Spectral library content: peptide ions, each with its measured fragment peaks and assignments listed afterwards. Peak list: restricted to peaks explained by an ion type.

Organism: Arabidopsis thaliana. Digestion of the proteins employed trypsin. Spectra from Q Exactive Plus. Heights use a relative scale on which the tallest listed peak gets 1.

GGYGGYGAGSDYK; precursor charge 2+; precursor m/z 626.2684
88.040=0.04 (imm(D))
129.102=0.31 (y1-H2O)
130.086=0.06 (y1-NH3)
136.076=1.00 (imm(Y))
147.113=0.16 (y1)
193.097=0.07 (internal-GY-CO)
216.098=0.05 (internal-AGS)
221.090=0.04 (internal-GY)
250.118=0.04 (a3)
278.114=0.10 (b3)
310.175=0.10 (y2)
349.153=0.04 (internal-GYGA)
569.252=0.05 (y5)
640.293=0.05 (y6)
665.255=0.04 (b8-H2O)
697.317=0.26 (y7)
860.372=0.05 (y8)
917.396=0.08 (y9)
974.421=0.21 (y10)
Estimated confidence: 0.99